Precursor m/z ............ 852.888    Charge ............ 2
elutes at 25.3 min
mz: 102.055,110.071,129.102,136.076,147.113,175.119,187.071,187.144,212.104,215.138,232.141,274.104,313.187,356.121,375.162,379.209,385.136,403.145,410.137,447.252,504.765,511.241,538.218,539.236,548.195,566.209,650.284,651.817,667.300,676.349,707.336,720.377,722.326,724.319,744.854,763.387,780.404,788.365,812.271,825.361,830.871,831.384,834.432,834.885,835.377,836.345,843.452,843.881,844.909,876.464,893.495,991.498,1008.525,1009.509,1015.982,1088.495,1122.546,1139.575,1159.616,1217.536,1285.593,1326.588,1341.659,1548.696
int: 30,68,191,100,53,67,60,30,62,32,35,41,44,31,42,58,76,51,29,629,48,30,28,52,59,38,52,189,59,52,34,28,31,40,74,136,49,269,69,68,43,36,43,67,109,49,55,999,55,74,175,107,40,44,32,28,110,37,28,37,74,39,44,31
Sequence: ESGEYMDLSTGRFGR
Certainty: secure
Matched intensity: 70%
Bonds covered: 11 of 14
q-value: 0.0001
Residues whose order the peaks leave open: S9-R12
Interpreted peaks: 102.055: a1+, 136.076: imm(Y), 175.119: y1+, 187.071: int. GE, 232.141: y2+, 274.104: b3+, 379.209: y3+, 385.136: b4-H2O+, 403.145: b4+, 410.137: int. YMD, 447.252: y8++, 504.765: y9++, 538.218: a5+, 548.195: b5-H2O+, 566.209: b5+, 651.817: y11++, 676.349: y6-NH3+, 707.336: y12-H2O++, 744.854: y13++, 763.387: y7-NH3+, 780.404: y7+, 788.365: y14++, 812.271: b7+, 843.881: parent-H2O++, 876.464: y8-NH3+, 893.495: y8+, 991.498: y9-NH3+, 1008.525: y9+, 1122.546: y10-NH3+, 1139.575: y10+, 1285.593: y11-NH3+

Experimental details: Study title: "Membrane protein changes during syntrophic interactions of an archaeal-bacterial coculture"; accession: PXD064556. Organisms in this study: Nitratidesulfovibrio vulgaris str. Hildenborough and Methanococcus maripaludis S2. Protease used: trypsin. These are HCD spectra acquired on Orbitrap Exploris 480.